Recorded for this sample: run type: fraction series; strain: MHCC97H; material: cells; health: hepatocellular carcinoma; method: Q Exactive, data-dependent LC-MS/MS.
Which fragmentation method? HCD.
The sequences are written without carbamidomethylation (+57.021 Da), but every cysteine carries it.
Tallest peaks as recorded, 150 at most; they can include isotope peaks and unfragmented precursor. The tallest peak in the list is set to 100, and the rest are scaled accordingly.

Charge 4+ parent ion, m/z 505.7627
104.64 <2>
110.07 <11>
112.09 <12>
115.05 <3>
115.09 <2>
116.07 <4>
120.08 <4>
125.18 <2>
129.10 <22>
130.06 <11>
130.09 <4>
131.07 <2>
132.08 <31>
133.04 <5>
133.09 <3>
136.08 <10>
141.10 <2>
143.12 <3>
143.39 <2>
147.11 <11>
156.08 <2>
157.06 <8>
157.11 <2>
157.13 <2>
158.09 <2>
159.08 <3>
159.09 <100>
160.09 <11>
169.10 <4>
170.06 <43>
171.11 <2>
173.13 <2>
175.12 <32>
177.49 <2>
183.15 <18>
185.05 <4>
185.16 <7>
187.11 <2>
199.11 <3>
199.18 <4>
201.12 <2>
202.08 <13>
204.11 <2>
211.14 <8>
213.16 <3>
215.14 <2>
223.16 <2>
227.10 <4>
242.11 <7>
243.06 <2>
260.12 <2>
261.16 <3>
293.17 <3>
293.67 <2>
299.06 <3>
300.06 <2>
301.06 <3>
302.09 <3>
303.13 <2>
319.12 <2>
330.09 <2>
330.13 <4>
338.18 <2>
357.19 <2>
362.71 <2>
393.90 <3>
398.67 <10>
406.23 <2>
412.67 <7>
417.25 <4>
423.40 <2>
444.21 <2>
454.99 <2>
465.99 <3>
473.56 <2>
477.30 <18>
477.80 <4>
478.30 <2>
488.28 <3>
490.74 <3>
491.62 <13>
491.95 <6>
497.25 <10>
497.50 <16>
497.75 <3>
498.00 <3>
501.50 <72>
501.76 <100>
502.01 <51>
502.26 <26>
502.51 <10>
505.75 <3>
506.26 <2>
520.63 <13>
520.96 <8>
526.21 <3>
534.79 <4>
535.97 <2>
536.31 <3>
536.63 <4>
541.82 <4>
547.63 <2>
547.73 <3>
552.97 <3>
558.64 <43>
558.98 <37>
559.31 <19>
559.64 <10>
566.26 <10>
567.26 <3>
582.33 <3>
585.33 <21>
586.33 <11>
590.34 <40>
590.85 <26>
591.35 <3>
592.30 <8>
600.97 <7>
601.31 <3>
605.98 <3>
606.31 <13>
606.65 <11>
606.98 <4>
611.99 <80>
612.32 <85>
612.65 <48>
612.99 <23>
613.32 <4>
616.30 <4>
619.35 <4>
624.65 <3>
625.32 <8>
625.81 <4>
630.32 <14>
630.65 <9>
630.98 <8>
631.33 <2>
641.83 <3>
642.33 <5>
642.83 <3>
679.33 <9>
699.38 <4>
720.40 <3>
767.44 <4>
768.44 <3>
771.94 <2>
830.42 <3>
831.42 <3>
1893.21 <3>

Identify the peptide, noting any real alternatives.
WCNSHRPELVRPALER - 99%

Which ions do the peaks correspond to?
110.07 immonium H, 112.09 immonium R-NH3, 133.04 immonium C(cam), 141.10 int(PA-CO), 157.11 y1-H2O, 158.09 y1-NH3, 159.09 immonium W, 160.09 immonium W iso1, 169.10 int(PA), 175.12 y1, 185.16 int(LV-CO), 199.11 int(PE-CO), 202.08 int(NS), 213.16 int(LV), 227.10 int(PE), 293.17 y5^2, 293.67 y5^2 iso1, 319.12 a2, 362.71 y6-NH3^2, 393.90 y10^3, 412.67 b6-NH3^2, 417.25 y3, 477.30 y8^2, 477.80 y8^2 iso1, 478.30 y8^2 iso2, 488.28 y4, 491.62 y12^3, 491.95 y12^3 iso1, 501.50 p-NH3^4, 501.76 p-NH3^4 iso1, 502.01 p-NH3^4 iso2, 502.26 p-NH3^4 iso3, 520.63 y13^3, 541.82 y9^2, 558.64 y14^3, 558.98 y14^3 iso1, 559.31 y14^3 iso2, 559.64 y14^3 iso3, 585.33 y5, 590.34 y10^2, 590.85 y10^2 iso1, 591.35 y10^2 iso2, 611.99 y15^3, 612.32 y15^3 iso1, 612.65 y15^3 iso2, 612.99 y15^3 iso3, 771.94 y13-NH3^2